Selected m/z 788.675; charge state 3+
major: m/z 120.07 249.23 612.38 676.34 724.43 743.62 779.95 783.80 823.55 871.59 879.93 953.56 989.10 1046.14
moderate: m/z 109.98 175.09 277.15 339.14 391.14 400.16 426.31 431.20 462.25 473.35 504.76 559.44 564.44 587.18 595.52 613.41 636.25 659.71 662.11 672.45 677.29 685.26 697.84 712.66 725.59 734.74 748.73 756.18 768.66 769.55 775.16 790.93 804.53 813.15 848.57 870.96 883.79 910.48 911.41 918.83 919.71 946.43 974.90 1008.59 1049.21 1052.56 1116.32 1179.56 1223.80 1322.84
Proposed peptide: TGNSLFEEGEDFQSFPDM(ox)AAR
Conf.: 0.90
Other candidates: none
Calculated monoisotopic mass: 2363.0012 Da; Taxon: Toxoplasma gondii; Measured neutral mass: 2363.003 Da
Peaks accounted for:
120.07  imm. F
175.09  y1
473.35  b5
676.34  y6
677.29  y6 iso1
743.62  y13^2+
823.55  y7
910.48  y8
946.43  y16^2+
1179.56  b11

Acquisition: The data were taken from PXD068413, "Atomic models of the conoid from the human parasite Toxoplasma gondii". The sample material stems from Toxoplasma gondii. Digested with trypsin. The instrument was Orbitrap Eclipse. The fragment scans are low resolution (about ±0.5 m/z).